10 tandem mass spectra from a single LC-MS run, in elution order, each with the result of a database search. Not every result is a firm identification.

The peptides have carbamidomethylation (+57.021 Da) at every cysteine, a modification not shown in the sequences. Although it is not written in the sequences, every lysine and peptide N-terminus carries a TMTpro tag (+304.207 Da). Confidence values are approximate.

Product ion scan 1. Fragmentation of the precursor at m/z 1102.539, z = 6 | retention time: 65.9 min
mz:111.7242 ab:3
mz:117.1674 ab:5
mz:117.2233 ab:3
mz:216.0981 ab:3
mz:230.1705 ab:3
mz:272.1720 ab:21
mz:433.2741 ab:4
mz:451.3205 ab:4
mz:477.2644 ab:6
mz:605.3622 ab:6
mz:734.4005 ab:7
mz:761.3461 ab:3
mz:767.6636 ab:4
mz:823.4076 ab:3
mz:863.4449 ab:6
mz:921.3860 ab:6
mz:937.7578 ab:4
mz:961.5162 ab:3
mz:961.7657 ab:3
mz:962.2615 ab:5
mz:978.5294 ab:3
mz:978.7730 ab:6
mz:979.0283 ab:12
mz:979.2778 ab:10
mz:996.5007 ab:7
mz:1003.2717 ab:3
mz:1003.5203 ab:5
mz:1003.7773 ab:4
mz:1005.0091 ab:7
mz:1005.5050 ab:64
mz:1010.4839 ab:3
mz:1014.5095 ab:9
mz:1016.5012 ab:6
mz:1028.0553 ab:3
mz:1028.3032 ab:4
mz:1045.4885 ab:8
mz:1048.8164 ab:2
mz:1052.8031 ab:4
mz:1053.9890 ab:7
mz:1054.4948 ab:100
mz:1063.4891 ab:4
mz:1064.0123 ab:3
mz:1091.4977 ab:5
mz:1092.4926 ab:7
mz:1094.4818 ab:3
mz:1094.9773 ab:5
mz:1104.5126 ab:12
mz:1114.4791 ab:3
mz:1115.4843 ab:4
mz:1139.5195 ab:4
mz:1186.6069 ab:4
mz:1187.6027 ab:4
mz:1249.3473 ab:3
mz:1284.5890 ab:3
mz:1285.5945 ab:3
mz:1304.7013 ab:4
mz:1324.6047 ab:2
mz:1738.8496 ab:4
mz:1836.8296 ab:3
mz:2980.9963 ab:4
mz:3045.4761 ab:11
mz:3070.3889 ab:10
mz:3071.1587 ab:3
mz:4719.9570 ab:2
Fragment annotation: no ion series assigned
First choice: no peptide assigned

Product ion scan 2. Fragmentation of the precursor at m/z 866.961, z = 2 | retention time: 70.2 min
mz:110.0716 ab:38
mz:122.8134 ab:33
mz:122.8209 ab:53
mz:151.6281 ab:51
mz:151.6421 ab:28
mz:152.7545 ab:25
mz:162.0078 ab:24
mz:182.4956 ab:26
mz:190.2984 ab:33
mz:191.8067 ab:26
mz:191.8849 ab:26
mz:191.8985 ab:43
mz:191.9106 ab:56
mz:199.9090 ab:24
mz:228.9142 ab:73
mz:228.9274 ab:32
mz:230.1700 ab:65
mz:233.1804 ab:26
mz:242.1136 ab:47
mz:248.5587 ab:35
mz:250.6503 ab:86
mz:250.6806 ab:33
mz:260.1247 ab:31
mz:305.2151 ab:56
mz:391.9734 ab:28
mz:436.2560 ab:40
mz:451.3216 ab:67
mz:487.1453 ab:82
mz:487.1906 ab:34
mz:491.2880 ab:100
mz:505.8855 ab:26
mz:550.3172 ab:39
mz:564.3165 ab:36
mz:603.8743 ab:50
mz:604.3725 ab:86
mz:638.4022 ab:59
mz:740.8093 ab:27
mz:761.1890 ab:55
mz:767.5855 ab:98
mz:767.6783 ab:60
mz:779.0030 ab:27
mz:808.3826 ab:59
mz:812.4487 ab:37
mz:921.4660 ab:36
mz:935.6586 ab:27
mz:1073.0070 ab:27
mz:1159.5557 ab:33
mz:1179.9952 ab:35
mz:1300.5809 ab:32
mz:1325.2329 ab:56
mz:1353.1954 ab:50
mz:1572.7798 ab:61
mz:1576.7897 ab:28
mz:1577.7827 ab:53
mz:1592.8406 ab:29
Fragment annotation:
451.3216,y1 +K
812.4487,y4 +EMT
436.2560,b1 +M
564.3165,b2 +Q
808.3826,b4 +ED
921.4660,b5 +I
305.2151,intact tag
First choice: MQEDIEMTK
Match probability: 0.70

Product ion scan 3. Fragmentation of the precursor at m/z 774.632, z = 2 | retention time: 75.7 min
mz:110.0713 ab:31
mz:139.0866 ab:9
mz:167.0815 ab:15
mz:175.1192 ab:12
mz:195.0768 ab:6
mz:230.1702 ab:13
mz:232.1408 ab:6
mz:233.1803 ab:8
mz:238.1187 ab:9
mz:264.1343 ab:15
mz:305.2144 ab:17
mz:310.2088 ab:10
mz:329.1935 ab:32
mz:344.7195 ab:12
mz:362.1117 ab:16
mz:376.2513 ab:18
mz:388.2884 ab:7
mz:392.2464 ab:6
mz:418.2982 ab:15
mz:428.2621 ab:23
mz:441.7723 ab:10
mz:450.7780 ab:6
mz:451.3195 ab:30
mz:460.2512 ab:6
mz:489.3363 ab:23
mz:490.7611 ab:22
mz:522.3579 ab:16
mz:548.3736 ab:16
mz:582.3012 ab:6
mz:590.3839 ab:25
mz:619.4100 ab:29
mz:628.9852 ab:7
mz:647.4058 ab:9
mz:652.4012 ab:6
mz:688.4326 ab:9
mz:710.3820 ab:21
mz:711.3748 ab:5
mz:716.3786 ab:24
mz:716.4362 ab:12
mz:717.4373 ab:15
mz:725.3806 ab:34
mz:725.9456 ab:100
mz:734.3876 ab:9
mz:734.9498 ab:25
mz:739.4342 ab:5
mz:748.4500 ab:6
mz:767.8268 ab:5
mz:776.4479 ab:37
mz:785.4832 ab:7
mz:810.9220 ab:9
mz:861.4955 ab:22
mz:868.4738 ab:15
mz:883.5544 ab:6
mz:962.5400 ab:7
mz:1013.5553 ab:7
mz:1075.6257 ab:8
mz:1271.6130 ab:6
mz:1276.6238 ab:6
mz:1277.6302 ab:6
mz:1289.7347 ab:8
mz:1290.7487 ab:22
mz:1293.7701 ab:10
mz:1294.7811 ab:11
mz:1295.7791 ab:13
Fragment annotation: no ion series assigned
First choice: no reliable match

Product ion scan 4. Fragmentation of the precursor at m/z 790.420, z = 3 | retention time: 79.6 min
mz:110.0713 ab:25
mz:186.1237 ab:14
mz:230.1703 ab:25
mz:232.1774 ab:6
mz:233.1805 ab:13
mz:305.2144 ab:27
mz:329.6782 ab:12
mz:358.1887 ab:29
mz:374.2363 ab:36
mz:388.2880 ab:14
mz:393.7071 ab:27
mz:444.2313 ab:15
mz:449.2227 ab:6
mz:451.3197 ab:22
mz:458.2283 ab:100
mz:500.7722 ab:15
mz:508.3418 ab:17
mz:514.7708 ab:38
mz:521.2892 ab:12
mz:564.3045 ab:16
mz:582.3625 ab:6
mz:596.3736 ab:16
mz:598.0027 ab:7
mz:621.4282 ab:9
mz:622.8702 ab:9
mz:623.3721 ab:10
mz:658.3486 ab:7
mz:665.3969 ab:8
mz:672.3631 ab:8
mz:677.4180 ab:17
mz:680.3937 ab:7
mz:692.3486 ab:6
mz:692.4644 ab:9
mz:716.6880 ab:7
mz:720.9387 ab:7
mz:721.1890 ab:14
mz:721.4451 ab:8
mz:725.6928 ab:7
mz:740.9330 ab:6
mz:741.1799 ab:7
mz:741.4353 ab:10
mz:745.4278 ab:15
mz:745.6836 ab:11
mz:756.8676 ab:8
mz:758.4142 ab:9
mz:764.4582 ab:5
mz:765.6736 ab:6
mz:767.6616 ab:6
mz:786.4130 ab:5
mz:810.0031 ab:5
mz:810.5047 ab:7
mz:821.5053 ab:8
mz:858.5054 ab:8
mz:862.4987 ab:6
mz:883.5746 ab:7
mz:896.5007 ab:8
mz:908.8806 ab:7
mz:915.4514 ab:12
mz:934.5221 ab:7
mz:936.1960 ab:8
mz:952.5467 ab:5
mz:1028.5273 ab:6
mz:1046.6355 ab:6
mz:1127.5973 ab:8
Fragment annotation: no ion series assigned
First choice: unassigned

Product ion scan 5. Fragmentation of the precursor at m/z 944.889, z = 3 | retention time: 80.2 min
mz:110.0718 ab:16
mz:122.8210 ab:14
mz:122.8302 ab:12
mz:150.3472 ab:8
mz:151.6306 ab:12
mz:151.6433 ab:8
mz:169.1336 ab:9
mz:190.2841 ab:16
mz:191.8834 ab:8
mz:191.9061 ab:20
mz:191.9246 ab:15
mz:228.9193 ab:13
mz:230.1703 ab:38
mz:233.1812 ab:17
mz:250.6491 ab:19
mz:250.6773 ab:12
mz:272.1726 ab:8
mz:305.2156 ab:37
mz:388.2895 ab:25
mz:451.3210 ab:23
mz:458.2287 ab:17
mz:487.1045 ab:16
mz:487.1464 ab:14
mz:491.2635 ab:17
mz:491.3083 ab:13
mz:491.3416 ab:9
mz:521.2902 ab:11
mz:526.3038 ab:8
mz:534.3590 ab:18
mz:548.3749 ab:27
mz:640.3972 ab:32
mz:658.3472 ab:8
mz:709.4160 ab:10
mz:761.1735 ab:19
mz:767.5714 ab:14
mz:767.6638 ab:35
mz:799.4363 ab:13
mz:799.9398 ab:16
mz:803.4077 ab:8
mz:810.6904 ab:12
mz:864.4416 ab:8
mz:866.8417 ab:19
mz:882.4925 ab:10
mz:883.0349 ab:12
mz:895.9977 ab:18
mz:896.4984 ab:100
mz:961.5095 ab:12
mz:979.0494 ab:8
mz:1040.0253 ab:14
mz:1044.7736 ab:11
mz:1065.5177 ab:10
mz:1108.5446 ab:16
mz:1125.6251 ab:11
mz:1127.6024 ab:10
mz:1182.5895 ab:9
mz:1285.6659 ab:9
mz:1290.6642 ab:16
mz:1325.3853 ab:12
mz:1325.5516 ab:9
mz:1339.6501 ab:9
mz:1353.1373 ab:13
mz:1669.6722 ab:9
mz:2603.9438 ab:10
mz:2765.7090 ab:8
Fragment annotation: no ion series assigned
First choice: unassigned

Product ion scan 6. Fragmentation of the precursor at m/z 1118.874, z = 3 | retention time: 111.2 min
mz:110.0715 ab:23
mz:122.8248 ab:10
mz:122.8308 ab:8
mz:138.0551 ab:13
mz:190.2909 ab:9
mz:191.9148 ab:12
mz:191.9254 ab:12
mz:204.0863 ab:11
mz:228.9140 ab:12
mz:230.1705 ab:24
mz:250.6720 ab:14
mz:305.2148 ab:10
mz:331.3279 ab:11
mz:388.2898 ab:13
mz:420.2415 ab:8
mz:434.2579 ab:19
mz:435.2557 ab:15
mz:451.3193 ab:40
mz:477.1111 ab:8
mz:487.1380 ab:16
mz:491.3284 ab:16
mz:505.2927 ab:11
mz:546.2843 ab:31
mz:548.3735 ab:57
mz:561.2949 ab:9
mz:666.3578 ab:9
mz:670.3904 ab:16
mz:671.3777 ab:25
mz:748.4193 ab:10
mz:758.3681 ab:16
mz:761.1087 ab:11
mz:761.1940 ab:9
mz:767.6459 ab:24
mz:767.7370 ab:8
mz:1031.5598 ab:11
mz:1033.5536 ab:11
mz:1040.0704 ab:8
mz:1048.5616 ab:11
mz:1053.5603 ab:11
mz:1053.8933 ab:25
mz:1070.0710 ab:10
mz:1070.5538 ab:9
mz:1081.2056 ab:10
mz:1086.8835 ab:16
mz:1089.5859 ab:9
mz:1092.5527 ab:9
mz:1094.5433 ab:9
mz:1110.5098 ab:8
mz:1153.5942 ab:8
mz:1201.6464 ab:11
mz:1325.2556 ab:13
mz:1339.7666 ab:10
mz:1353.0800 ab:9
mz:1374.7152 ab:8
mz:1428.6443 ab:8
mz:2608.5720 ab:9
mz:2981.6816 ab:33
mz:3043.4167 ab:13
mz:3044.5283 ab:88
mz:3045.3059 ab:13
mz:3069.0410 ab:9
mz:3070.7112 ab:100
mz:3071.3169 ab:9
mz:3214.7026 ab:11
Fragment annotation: no ion series assigned
First choice: unidentified

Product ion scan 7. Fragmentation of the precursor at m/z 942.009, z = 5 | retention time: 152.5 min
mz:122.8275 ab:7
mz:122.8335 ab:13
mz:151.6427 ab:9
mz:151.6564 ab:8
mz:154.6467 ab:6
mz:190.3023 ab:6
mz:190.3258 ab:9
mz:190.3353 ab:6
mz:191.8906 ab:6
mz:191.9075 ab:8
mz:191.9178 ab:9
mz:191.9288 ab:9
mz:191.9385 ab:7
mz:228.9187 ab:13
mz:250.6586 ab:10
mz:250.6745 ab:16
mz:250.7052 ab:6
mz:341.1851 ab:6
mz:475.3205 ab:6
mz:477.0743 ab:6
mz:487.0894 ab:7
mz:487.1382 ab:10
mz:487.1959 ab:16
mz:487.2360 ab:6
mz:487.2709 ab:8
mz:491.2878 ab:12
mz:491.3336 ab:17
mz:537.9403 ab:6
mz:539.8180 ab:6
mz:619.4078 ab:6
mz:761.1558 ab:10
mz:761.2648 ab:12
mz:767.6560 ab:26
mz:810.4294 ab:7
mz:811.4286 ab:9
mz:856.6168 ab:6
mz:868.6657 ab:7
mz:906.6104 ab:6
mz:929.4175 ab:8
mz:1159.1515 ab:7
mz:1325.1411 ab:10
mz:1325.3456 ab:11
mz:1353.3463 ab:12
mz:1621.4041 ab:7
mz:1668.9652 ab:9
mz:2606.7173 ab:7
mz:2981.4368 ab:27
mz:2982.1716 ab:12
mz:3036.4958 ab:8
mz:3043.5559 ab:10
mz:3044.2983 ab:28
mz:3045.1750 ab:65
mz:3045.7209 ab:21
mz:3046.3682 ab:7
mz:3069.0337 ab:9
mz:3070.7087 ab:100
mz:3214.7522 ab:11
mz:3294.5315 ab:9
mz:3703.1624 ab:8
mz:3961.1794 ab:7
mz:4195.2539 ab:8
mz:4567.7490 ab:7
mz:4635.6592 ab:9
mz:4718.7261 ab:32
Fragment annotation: no ion series assigned
First choice: no confident match

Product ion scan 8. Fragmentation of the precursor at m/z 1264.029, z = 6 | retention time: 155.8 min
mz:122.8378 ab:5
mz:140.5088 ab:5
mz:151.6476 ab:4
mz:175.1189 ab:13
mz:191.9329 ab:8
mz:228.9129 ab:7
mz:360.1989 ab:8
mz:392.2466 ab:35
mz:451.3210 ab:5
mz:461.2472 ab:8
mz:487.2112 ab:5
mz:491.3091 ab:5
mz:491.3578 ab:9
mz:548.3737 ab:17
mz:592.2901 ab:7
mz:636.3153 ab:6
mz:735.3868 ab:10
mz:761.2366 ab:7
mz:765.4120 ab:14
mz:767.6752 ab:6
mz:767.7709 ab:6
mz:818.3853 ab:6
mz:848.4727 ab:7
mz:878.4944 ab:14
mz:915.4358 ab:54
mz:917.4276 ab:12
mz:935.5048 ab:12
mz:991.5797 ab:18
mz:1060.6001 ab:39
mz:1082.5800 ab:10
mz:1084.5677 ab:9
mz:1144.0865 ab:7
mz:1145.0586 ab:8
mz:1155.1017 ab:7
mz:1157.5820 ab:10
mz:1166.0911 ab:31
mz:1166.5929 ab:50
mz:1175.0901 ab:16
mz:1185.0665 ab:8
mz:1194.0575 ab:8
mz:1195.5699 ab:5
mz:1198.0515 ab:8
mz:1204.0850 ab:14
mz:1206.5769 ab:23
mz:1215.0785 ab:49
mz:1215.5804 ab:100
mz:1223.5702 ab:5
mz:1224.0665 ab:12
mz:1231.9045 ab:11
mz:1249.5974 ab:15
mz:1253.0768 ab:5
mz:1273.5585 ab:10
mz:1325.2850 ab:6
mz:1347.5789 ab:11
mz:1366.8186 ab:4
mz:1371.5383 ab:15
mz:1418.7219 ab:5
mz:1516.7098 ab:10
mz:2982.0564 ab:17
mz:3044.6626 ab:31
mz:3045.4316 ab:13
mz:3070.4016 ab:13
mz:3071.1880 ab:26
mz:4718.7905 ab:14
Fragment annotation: no ion series assigned
First choice: not identified

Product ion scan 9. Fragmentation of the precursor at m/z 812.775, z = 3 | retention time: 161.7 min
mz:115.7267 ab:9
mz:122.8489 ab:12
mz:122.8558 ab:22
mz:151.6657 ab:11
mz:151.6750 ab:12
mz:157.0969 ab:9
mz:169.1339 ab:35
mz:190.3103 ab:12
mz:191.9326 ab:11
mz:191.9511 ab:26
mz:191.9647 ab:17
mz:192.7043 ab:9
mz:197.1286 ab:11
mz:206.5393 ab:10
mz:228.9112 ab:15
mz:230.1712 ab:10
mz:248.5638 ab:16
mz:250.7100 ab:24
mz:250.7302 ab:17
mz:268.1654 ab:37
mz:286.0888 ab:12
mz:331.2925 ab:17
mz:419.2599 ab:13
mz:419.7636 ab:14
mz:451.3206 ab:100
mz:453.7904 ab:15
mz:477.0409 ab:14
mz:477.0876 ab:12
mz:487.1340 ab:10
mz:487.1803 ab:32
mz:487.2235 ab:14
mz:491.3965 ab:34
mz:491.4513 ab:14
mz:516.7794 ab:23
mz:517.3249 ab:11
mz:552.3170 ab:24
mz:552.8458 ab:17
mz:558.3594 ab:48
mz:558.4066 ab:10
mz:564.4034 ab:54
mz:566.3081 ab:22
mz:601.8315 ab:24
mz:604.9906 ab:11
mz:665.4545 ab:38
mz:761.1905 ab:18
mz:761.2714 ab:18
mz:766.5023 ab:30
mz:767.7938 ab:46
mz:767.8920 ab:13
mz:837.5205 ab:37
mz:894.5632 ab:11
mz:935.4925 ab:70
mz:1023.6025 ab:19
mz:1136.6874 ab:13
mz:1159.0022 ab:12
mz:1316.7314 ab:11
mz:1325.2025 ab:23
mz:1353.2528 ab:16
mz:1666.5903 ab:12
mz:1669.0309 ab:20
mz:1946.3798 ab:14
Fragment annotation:
451.3206,y1 +K
564.4034,y2 +L
665.4545,y3 +T
766.5023,y4 +T
894.5632,y5 +Q
1023.6025,y6 +E
1136.6874,y7 +I
558.3594,b3-H3PO4
935.4925,b6-H3PO4
268.1654,internal PVA
First choice: ALS(ph)PLS(ph)PVAIEQTTLK
Match probability: 0.99
Chemical formula: C91[13C]14H182N20[15N]4O36P2 | Cleavages seen: 7 of 15 | Organism: Mus musculus

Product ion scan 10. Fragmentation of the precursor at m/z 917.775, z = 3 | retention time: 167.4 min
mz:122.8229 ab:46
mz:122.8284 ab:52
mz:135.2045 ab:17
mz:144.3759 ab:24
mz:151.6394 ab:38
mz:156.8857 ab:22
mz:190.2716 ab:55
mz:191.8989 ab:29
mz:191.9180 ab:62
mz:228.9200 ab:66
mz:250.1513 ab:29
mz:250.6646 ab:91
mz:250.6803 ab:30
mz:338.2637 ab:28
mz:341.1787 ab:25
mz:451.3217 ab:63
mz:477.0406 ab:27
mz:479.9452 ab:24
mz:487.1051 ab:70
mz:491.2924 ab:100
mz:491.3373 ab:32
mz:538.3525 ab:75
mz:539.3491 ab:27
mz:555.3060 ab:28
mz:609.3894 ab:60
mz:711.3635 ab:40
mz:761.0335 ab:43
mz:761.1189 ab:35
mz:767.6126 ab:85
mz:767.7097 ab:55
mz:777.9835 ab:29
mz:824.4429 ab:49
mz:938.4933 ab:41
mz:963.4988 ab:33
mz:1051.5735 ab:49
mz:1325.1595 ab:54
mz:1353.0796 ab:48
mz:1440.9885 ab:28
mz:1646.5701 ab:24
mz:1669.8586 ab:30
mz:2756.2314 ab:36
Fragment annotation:
451.3217,y1 +K
538.3525,y2 +S
609.3894,y3 +A
711.3635,b4
824.4429,b5 +I
938.4933,b7 +GG
1051.5735,b8 +L
First choice: DFSGIGGLGELLES(ph)S(ph)SEASK
Match probability: 0.35
Not ruled out: DFSGIGGLGELLES(ph)SS(ph)EASK (prob. 0.30); DFSGIGGLGELLESS(ph)S(ph)EASK (prob. 0.20)
Organism: Mus musculus

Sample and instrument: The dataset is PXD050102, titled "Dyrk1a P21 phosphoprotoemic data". This one is from Mus musculus. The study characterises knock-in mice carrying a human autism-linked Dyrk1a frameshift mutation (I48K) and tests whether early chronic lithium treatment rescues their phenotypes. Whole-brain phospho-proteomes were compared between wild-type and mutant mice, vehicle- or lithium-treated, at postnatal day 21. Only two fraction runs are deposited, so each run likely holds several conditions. Whole brains snap-frozen, trypsin-digested, fractionated by solid-phase extraction; phosphopeptides enriched by site-specific antibody immunoaffinity (protein A beads); LC-MS/MS on Orbitrap Fusion. Sample details: material: whole brain; time: postnatal day 21; extract: phosphopeptide immunoaffinity enrichment. Protein digestion was performed with trypsin. Instrument used: Orbitrap Fusion. Fragmentation used: HCD.